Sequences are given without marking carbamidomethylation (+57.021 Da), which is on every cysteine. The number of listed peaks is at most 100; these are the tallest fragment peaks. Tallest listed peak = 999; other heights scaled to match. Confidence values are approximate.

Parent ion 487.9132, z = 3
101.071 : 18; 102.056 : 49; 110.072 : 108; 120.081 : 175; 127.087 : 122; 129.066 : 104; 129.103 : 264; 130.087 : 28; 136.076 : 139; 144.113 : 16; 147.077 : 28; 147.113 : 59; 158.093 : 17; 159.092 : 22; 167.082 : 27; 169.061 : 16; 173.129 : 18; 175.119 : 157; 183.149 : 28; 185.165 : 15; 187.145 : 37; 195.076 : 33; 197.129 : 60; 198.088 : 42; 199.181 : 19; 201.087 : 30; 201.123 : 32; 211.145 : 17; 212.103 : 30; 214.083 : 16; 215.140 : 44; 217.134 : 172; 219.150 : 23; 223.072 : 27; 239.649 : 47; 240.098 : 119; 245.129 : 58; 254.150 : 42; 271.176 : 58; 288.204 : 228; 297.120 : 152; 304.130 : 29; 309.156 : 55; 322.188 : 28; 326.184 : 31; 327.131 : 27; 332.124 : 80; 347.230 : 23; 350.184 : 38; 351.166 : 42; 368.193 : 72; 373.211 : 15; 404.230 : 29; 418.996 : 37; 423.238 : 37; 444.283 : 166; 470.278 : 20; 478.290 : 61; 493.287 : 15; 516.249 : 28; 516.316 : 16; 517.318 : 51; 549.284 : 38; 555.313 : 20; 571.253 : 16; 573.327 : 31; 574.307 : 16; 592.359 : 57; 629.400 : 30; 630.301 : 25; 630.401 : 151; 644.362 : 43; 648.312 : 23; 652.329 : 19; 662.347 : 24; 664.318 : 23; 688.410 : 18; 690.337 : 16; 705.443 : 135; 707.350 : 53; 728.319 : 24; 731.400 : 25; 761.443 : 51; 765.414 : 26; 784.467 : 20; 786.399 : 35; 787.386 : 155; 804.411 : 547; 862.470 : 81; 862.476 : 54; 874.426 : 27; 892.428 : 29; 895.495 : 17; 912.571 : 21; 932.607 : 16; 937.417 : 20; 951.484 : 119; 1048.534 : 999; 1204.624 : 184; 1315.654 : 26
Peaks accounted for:
175.12 y1 +R
478.29 y3 +FR
239.65 y3++
804.41 y6 +PND
951.48 y7 +F
1048.53 y8 +P
574.31 y9++ +V
1204.62 y10 +G
158.09 y1-NH3
690.34 y5-NH3
786.40 y6-H2O
787.39 y6-NH3
1315.65 y11-NH3
240.10 b2-H2O
297.12 b3-H2O
102.06 a1
197.13 int. VP
212.10 int. PN
217.13 int. PF-CO
245.13 int. PF
254.15 int. GVP
327.13 int. PND
571.25 int. PFPND
630.30 int. PNDFR
101.07 imm. Q
120.08 imm. F
Top candidate: EQGVPFPNDFRR (prob. 99%)
Mods: none; Formula: C65H96N20O19; Explained intensity: 49%; Cleavages seen: 7 of 11; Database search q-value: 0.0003; Measured neutral mass: 1460.718 Da; Residues whose order the peaks leave open: E1-Q2, P7-D9, F10-R11

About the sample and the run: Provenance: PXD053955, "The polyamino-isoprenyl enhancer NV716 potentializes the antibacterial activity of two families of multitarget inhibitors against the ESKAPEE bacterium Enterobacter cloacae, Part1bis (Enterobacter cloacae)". Source species: Enterobacter cloacae. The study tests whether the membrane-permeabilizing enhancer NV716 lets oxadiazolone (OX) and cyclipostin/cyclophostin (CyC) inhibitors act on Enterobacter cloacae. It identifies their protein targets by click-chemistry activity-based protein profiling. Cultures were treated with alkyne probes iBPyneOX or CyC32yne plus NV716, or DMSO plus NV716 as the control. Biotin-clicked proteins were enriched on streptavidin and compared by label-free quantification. Sample conditions: strain: ATCC 23355; material: cell lysate; extract: streptavidin enrichment of click-labelled proteins. enzyme=trypsin. Instrument of acquisition: Q Exactive Plus. Fragments with a clear isotope pattern were recalculated as singly charged ions.